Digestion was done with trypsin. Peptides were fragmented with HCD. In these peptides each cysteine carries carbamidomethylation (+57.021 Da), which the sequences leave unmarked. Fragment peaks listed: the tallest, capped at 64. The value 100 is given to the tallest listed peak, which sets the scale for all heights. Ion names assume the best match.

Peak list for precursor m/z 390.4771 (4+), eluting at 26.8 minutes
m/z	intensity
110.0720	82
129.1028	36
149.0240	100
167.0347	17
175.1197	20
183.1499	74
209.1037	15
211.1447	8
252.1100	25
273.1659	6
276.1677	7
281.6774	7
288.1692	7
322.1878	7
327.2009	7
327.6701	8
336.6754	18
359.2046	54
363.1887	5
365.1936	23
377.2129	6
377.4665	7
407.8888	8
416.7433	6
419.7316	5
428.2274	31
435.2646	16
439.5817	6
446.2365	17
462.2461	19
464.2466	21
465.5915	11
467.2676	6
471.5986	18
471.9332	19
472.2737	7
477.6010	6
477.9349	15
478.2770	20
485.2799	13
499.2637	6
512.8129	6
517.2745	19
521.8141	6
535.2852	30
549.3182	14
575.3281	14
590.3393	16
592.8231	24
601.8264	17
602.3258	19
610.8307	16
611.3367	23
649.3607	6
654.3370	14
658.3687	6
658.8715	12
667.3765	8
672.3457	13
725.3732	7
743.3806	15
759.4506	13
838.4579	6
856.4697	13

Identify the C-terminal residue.
The residue is arginine (R).

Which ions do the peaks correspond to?
110.0720 [imm(H)]; 175.1197 [y1]; 183.1499 [internal-PI-CO]; 209.1037 [internal-AH]; 211.1447 [internal-PI]; 252.1100 [internal-GGH]; 276.1677 [y2]; 322.1878 [internal-LAH]; 327.6701 [y6-H2O++]; 336.6754 [y6++]; 359.2046 [y3-H2O]; 363.1887 [y7-H2O++]; 365.1936 [internal-IGGH]; 377.2129 [y3]; 419.7316 [y8-H2O++]; 446.2365 [y4-H2O]; 462.2461 [internal-PIGGH]; 464.2466 [y4]; 477.6010 [y14+++]; 485.2799 [y9++]; 512.8129 [b10++]; 517.2745 [y5-H2O]; 535.2852 [y5]; 575.3281 [internal-PIGGHI]; 590.3393 [b6]; 601.8264 [y12-H2O++]; 602.3258 [y12-NH3++]; 610.8307 [y12++]; 611.3367 [y12++ M+1]; 654.3370 [y6-H2O]; 658.3687 [y13-H2O++]; 667.3765 [y13++]; 672.3457 [y6]; 725.3732 [y7-H2O]; 743.3806 [y7]; 838.4579 [y8-H2O]; 856.4697 [y8]

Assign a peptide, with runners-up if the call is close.
KPIGGHILAHASTTR
Estimated confidence: confident, 99%

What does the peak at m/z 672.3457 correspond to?
The signal at m/z 672.3457 corresponds to y6, namely the last 6 residues (HASTTR), charge 1+.

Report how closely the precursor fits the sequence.
The computed m/z is 390.4758; the error is therefore +3.4 ppm.

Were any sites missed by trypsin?
No site was missed.

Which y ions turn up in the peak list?
y1, y2, y3, y4, y5, y6, y7, y8, y9, y12, y13 and y14.